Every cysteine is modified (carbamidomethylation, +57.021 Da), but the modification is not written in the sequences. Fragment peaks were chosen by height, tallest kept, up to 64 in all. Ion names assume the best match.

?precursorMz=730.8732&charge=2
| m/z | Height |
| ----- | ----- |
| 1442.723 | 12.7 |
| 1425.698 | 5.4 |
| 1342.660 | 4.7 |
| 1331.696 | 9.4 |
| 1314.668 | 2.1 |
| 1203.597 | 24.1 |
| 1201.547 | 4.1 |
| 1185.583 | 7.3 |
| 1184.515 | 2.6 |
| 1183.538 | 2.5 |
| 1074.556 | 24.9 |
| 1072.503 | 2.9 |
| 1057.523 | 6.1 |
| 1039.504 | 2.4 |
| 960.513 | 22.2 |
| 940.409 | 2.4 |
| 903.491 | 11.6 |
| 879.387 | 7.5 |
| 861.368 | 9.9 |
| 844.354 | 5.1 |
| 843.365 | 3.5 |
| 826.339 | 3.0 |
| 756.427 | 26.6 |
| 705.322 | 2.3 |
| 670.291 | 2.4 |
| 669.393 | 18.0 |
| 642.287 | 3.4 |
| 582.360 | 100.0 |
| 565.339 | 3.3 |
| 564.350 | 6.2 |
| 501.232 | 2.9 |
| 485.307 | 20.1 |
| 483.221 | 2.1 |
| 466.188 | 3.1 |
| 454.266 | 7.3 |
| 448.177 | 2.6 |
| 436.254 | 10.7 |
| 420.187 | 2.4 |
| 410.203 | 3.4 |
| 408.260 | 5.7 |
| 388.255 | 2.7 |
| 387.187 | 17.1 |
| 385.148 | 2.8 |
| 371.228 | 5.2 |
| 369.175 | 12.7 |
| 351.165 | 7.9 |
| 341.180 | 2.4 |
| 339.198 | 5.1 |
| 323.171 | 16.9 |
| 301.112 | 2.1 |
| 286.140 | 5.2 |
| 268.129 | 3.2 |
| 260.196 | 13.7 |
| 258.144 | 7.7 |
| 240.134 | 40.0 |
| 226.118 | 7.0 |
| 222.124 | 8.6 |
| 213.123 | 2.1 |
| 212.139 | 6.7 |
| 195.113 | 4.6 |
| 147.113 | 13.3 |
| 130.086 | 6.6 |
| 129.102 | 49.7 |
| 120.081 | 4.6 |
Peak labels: y1 at 147.113 | y2 at 260.196 | y3 at 388.255 | y4 at 485.307 | y5 at 582.360 | y6 at 669.393 | y7 at 756.427 | y8 at 903.491 | y9 at 960.513 | y10 at 1074.556 | y11 at 1203.597 | y12 at 1331.696 | b2 at 258.144 | b3 at 387.187 | b4 at 501.232 | b6 at 705.322 | b8 at 879.387 | b11 at 1201.547 | y1-H2O at 129.102 | y1-NH3 at 130.086 | y3-NH3 at 371.228 | y5-NH3 at 565.339 | y10-NH3 at 1057.523 | y11-H2O at 1185.583 | y12-NH3 at 1314.668 | b2-H2O at 240.134 | b3-H2O at 369.175 | b4-H2O at 483.221 | b8-H2O at 861.368 | b11-H2O at 1183.538 | b11-NH3 at 1184.515 | internal PP at 195.113 | internal PQ at 226.118 | internal ENG at 301.112 | internal PPQ at 323.171 | internal SPPQ at 410.203 | internal PPQI at 436.254 | F immonium at 120.081
Proposed sequence: EKENGFSSPPQIK (confident, 99%)
Modified residues: none; Monoisotopic mass: 1459.7307 Da; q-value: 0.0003; Measured neutral mass: 1459.732 Da; Order not fixed by the main ion series: none

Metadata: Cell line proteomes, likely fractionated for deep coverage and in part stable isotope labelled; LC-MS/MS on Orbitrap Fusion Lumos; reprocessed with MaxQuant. The protease here was trypsin. What were the spectra measured on? Orbitrap Fusion Lumos.